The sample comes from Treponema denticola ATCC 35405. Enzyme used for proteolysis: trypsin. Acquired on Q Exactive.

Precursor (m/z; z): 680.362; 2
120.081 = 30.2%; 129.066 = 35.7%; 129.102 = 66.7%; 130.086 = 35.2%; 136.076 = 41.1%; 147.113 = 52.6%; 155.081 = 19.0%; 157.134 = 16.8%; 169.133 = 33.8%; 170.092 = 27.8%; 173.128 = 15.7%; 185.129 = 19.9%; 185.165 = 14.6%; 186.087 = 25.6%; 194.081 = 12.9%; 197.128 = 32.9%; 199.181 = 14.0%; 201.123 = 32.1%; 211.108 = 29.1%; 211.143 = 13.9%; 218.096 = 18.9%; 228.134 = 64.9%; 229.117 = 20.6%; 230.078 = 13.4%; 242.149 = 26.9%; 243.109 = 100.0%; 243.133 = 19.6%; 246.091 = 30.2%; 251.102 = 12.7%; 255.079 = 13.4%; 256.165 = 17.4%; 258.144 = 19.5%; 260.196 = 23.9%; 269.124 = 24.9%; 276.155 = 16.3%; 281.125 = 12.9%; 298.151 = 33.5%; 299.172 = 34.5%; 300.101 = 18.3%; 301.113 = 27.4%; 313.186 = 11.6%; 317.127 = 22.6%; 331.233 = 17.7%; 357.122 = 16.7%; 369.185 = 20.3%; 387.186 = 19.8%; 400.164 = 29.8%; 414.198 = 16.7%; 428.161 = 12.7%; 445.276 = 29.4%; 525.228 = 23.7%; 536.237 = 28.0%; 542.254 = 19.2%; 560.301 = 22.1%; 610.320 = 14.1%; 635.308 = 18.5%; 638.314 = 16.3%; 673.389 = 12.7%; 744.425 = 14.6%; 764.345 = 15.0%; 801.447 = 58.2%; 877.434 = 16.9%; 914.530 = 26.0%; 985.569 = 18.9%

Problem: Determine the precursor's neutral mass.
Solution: It is 1358.709 Da, since (m/z − 1.00728) × 2 gives that value.

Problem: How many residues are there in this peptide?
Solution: 12 residues.

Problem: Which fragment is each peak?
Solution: y1 = 147.113; y2 = 276.155; y4 = 536.237; y5 = 635.308; y6 = 764.345; y7 = 877.434; b2 = 228.134; b3 = 299.172; y1-18 = 129.102; y1-17 = 130.086; y2-18 = 258.144; y3-18 = 387.186; b2-17 = 211.108; int(AAL) = 256.165

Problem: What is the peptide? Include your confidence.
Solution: VQAALLEVMEEK
Certainty: 99%
Not ruled out: n/a

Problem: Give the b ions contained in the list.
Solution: b2 and b3.

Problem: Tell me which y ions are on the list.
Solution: y1, y2, y4, y5, y6 and y7.

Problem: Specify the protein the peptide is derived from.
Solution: AAA+ ATPase domain-containing protein (TDE_0582, Q73Q62), residues 120 to 131.

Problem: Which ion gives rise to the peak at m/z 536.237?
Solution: What appears at m/z 536.237 is y4, namely the last 4 residues (MEEK), charge 1+.